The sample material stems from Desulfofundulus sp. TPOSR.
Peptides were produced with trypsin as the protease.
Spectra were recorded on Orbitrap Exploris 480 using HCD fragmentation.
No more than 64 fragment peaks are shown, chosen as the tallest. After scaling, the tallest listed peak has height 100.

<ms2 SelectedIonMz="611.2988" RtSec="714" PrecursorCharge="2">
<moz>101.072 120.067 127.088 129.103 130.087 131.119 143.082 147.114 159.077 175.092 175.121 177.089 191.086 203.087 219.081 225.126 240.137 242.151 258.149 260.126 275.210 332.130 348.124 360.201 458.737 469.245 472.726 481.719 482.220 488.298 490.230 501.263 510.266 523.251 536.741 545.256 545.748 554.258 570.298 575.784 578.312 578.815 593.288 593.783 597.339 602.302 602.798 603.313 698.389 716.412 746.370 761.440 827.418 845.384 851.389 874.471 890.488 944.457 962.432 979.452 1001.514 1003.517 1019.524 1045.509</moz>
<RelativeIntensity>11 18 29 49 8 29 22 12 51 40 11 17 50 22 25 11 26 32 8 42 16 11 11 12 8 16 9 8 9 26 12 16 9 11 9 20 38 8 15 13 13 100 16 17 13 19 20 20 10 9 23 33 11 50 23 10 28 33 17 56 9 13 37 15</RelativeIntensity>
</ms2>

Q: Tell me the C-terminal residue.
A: T, threonine.

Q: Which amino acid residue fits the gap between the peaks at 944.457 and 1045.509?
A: Observed 101.052, residue mass 101.048, matched to threonine (T).

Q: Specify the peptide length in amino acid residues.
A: 12 residues in total.

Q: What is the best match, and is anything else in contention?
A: SMEKPGTNVTGT (prob. 0.99)

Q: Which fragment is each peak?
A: {"120.067": "y1", "177.089": "y2", "746.370": "y8", "874.471": "y9", "1003.517": "y10", "219.081": "b2", "348.124": "b3", "845.384": "b8", "944.457": "b9", "472.726": "b9 2+", "1045.509": "b10", "523.251": "b10 2+", "159.077": "y2-H2O", "260.126": "y3-H2O", "191.086": "a2", "602.302": "prec-H2O 2+", "240.137": "int. VTG-H2O", "258.149": "int. VTG", "469.245": "int. PGTNV", "602.798": "prec-H2O 2+ M+1"}

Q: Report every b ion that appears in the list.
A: b2, b3, b8, b9 and b10.